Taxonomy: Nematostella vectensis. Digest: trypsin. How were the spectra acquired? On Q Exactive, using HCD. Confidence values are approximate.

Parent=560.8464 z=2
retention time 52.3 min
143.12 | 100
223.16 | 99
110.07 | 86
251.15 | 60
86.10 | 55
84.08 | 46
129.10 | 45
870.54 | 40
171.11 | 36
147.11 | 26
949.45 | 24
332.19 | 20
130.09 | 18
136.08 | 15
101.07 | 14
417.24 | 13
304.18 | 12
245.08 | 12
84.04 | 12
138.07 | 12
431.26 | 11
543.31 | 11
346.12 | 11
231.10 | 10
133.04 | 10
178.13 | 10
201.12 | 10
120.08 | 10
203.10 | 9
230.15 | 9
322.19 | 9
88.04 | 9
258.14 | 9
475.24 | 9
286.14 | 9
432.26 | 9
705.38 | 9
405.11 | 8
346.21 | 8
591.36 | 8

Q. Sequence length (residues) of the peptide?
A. Residues: 11.

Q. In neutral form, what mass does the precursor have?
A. Neutral mass: 1119.678 Da; formula: (m/z − 1.00728) × 2.

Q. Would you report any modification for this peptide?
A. No, none.

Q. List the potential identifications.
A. HIAAVVLAAQK - near certain, 99%

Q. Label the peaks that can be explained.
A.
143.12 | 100 int AV-CO
223.16 | 99 a2+
110.07 | 86 H immonium
251.15 | 60 b2+
86.10 | 55 L/I immonium
84.08 | 46 K-NH3 immonium
129.10 | 45 y1-H2O+
870.54 | 40 y9+
171.11 | 36 int AV
147.11 | 26 y1+
949.45 | 24 ?
332.19 | 20 ?
130.09 | 18 y1-NH3+
136.08 | 15 ?
101.07 | 14 Q immonium
417.24 | 13 y4+
304.18 | 12 b3-H2O+
245.08 | 12 ?
84.04 | 12 Q-NH3 immonium
138.07 | 12 ?
431.26 | 11 ?
543.31 | 11 ?
346.12 | 11 ?
231.10 | 10 ?
133.04 | 10 ?
178.13 | 10 ?
201.12 | 10 ?
120.08 | 10 ?
203.10 | 9 ?
230.15 | 9 ?
322.19 | 9 b3+
88.04 | 9 ?
258.14 | 9 y2-NH3+
475.24 | 9 ?
286.14 | 9 ?
432.26 | 9 ?
705.38 | 9 ?
405.11 | 8 ?
346.21 | 8 y3+
591.36 | 8 b6+